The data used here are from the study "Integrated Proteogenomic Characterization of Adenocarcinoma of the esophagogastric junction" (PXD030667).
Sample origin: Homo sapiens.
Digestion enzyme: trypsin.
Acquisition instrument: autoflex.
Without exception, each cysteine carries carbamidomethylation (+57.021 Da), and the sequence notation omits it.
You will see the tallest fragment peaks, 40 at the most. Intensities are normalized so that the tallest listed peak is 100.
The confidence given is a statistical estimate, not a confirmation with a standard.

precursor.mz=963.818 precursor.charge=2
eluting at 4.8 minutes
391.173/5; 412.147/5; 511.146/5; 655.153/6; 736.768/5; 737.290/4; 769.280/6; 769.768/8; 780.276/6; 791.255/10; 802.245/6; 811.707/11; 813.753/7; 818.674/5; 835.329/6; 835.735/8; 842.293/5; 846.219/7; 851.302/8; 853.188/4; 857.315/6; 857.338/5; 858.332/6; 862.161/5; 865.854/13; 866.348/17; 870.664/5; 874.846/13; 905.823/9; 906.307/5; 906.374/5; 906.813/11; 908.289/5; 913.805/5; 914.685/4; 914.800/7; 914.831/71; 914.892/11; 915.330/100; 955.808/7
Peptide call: DDGS(+79.97)DRDS(+79.97)DREQDEK, probability 60%
Neutral mass: 1925.621 Da
Peak identities: precursor-H3PO4++ isotope 915.33, precursor-H3PO4++ 914.83, y14-H3PO4++ 857.32, y14++ 906.31